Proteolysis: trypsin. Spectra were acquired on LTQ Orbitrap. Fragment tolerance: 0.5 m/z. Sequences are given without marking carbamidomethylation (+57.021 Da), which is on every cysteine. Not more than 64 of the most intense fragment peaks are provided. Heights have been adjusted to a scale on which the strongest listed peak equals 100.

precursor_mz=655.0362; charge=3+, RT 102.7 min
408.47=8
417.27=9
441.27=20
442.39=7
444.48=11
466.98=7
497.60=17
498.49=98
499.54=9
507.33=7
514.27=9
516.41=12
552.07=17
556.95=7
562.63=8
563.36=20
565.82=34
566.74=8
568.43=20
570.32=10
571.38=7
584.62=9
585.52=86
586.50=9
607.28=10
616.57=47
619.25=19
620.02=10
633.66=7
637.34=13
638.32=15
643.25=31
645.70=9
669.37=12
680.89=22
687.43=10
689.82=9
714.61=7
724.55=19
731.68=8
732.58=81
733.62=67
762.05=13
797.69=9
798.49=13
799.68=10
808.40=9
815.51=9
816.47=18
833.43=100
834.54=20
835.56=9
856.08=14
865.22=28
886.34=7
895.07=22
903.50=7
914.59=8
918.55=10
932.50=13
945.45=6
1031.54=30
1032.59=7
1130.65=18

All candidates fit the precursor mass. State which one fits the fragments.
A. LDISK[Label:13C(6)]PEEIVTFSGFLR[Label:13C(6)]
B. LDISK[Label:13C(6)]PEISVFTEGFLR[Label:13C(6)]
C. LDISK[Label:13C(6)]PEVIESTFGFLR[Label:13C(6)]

Option: A; peptide: LDISK[Label:13C(6)]PEEIVTFSGFLR[Label:13C(6)].

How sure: very strong
Marked peaks: {"417.27": "y7^2", "441.27": "y3", "442.39": "y3 13C", "466.98": "y8^2", "498.49": "y4", "499.54": "y4 13C", "507.33": "b9-H2O^2", "516.41": "b9^2", "556.95": "b10-H2O^2", "563.36": "b5", "565.82": "b10^2", "585.52": "y5", "586.50": "y5 13C", "616.57": "b11^2", "680.89": "b12-H2O^2", "689.82": "b12^2", "724.55": "b13-H2O^2", "732.58": "y6", "762.05": "b14^2", "816.47": "y7-NH3", "833.43": "y7", "834.54": "y7 13C", "914.59": "y8-H2O", "918.55": "b8", "932.50": "y8", "1031.54": "b9", "1032.59": "b9 13C", "1130.65": "b10"}